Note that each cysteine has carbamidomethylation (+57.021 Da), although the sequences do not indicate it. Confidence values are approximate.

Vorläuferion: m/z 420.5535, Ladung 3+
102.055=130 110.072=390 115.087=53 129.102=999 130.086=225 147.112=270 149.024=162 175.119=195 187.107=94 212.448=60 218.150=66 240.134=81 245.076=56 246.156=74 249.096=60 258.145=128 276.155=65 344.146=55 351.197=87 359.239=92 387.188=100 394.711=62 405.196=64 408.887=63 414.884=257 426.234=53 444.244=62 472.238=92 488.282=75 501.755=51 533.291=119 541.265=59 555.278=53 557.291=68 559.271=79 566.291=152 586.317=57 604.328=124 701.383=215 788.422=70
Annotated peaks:
ion	m/z
y(1) +K	147.112
y(2) +E	276.155
y(3) +E	405.196
y(4) +K	533.291
y(5) +A	604.328
y(6) +P	701.383
y(6) 2+	351.197
y(7) +S	788.422
y(7) 2+	394.711
y(8) 2+ +V	444.244
y(9) 2+ +D	501.755
b(2) +KE	258.145
b(4) +DV	472.238
b(5) +S	559.271
y(1)-H2O	129.102
y(1)-NH3	130.086
y(3)-H2O	387.188
y(5)-H2O	586.317
b(2)-H2O	240.134
b(5)-H2O	541.265
parent-NH3 3+	414.884
int(VS)	187.107
int(ED)	245.076
int(EDV)	344.146
int(PAKE)	426.234
int(PAKEE)	555.278
immonium E	102.055
Likeliest peptide: KEDVSPAKEEK
Probability: 0.99
Elemental formula: C53H90N14O21
Calculated mass: 1258.6405 Da
Error: -1.4 ppm
Organism: Mus musculus

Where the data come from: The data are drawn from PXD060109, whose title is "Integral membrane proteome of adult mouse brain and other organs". Source organism: Mus musculus. Sample details: genotype: wild type; material: intestine; extract: integral membrane fraction (carbonate-extracted); time: adult. The sample was digested using trypsin.